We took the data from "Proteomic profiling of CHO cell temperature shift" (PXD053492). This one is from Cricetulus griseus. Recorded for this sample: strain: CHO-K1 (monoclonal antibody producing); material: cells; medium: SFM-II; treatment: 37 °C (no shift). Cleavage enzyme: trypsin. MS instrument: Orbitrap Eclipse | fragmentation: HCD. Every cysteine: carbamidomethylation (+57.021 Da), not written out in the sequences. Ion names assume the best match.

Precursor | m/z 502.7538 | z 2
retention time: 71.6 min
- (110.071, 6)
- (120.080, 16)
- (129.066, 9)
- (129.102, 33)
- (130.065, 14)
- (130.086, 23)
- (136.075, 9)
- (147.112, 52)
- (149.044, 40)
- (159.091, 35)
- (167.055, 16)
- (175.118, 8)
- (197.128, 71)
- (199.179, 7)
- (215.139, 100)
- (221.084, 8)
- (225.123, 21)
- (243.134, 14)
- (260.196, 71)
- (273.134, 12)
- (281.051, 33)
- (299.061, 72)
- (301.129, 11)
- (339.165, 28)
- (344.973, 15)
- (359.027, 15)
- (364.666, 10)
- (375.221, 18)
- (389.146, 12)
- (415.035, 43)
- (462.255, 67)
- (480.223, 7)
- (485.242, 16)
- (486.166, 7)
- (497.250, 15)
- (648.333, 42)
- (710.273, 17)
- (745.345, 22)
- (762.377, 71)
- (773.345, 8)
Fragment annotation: y_1+ +K (147.112), y_2+ +I (260.196), y_3+ +D (375.221), y_4+ +S (462.255), y_5+ +W (648.333), y_6+ +N (762.377), b_2+ +EL (243.134), y_1-H2O+ (129.102), y_1-NH3+ (130.086), y_6-NH3+ (745.345), b_2-H2O+ (225.123), b_3-H2O+ (339.165), a_2+ (215.139), int(NW-CO) (273.134), int(NW) (301.129), int(WSD) (389.146), imm. W (159.091)
Putative peptide: ELNWSDIK
Confidence in the match: confident
Modifications: none; Chemical formula: C45H69N11O15; Calculated monoisotopic mass: 1003.4975 Da; Mass error: -4.4 ppm; Matched intensity: 58%; Bond coverage: 6 of 7